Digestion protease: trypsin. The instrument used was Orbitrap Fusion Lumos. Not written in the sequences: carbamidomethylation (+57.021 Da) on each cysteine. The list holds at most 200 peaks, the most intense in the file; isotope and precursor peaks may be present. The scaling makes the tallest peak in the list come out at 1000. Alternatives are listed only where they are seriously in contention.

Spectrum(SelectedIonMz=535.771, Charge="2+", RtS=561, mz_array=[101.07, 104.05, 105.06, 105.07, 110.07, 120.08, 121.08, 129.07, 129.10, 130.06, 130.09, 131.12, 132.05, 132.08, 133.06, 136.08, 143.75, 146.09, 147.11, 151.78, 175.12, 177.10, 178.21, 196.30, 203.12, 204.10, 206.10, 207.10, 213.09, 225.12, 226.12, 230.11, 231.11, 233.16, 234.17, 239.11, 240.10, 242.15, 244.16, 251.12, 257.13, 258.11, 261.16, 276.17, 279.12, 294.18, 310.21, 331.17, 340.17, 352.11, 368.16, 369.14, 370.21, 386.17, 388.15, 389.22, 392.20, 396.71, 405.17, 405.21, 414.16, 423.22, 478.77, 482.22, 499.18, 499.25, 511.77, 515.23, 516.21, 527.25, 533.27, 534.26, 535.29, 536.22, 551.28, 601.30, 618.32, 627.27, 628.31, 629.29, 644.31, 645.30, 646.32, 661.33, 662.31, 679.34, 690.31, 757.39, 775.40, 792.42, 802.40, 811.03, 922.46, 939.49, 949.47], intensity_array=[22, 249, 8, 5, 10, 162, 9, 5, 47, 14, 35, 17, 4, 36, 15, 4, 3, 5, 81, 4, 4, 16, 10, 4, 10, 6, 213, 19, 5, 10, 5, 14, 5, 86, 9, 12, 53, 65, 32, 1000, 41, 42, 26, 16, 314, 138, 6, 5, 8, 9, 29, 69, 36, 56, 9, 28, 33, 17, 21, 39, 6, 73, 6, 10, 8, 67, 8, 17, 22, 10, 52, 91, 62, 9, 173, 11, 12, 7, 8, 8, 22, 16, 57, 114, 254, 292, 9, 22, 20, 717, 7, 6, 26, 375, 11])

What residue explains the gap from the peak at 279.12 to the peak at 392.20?
Here the gap is 113.08, a match for leucine or isoleucine (L/I) with its residue mass of 113.08.

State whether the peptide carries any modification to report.
No.

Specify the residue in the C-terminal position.
K, that is, lysine.

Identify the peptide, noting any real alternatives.
MFIQQEFK
Match probability: 0.99

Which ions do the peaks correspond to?
imm Q 101.07
imm M 104.05
imm M iso1 105.06
imm F 120.08
imm F iso1 121.08
y1-H2O 129.10
y1-NH3 130.09
y1 147.11
internal QE-CO 230.11
internal QE-CO iso1 231.11
internal FI-CO 233.16
internal FI-CO iso1 234.17
internal QE-H2O 240.10
internal IQ 242.15
a2 251.12
internal QQ 257.13
internal QE 258.11
internal FI 261.16
y2-H2O 276.17
b2 279.12
y2 294.18
y5-H2O 2+ 331.17
internal QQE-H2O 368.16
internal IQQ 370.21
internal QQE 386.17
internal FIQ 389.22
b3 392.20
y6 2+ 396.71
y3-H2O 405.21
y3 423.22
internal IQQE 499.25
y4-H2O 533.27
y4 551.28
y5-H2O 661.33
y5-NH3 662.31
y5 679.34
y6-NH3 775.40
y6 792.42
y7-NH3 922.46
y7 939.49

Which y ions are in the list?
y1, y2, y3, y4, y5, y6 and y7.